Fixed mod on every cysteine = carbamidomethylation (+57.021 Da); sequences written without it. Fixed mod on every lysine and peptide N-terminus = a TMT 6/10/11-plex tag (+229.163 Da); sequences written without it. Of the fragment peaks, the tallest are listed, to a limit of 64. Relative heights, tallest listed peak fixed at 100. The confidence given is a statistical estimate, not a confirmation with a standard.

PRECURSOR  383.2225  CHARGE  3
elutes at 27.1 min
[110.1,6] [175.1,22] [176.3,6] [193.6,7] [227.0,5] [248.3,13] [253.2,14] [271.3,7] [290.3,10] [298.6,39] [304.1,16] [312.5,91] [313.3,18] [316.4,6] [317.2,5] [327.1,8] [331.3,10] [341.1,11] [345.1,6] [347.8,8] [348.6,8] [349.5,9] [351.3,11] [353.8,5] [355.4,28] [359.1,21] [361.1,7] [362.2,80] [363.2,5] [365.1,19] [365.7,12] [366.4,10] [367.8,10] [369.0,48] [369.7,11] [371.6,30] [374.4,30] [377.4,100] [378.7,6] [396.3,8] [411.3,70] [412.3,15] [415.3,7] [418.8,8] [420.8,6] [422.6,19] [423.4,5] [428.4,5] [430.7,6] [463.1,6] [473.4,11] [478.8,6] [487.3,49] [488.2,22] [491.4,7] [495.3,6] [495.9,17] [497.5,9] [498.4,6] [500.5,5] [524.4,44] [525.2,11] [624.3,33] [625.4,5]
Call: EQHLVHR, 99%
Chemical formula: C47[13C]4H83N16[15N]O13 | Monoisotopic mass: 1146.6461 Da | Error: -0.4 ppm | Bond coverage: 5 of 6 | Observed mass: 1146.646 Da
Fragment matches:
377.4  prec-H2O^3
312.5  b3^2 or y2
411.3  y3
487.3  b2 or b6^2
369.0  b4^2
524.4  y4
624.3  b3
175.1  y1
359.1  b1
412.3  y3 isotope
331.3  y5^2 or a1
418.8  b5^2
110.1  H immonium
625.4  b3 isotope

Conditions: The sample under study is from Paratrimastix pyriformis. Proteins were digested with trypsin. Note that the data were acquired on Orbitrap Fusion with CID fragmentation. Expect fragment mass errors of up to 0.5 m/z.